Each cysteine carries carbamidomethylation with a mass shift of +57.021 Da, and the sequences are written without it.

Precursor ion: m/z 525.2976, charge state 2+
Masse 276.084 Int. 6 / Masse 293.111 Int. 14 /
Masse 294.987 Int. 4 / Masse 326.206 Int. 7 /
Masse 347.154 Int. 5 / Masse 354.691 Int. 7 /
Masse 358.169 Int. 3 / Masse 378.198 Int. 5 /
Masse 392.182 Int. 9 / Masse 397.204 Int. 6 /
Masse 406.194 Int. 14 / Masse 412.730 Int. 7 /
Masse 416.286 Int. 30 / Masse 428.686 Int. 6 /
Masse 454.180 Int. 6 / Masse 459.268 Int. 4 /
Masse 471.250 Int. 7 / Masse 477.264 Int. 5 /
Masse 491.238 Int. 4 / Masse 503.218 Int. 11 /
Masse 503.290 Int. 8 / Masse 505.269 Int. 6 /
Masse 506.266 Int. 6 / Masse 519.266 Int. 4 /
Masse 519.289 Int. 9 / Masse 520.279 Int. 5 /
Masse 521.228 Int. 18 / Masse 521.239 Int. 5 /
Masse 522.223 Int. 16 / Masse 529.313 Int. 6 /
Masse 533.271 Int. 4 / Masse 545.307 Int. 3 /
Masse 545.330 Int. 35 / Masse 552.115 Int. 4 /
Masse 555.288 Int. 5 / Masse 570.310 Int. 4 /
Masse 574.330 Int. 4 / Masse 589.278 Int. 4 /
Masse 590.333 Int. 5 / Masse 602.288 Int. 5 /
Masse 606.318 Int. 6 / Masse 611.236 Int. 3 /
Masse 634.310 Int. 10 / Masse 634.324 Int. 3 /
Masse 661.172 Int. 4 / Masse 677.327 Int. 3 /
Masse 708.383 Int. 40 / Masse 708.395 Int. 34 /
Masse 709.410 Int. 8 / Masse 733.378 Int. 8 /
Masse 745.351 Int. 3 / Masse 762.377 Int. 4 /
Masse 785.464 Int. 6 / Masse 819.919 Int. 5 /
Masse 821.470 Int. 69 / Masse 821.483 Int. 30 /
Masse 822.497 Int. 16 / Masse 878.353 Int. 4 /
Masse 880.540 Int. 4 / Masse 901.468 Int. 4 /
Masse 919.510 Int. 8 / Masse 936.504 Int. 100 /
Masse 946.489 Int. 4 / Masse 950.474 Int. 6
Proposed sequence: IDLYELVGK (99%)
Modified residues: none | Calculated monoisotopic mass: 1048.5805 Da | Precursor error: +0.2 ppm | Share of listed intensity explained: 46% | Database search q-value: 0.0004 | Stretches of unproven order: L6-K9
Identified fragments:
- y4+, 416.286
- y5+, 545.330
- y6+, 708.395
- y7+, 821.470
- y8+, 936.504
- b4+, 505.269
- b5+, 634.310
- a5+, 606.318
- internal DLY, 392.182
- internal DLYE, 521.228

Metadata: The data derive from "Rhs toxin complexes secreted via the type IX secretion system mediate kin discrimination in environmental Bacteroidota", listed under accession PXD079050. Biological source: Chryseobacterium nematophagum. Sample details: material: culture supernatant (secreted proteins); genotype: wild type; time: overnight culture; extract: TCA precipitation. Digest: trypsin. The data come from timsTOF HT.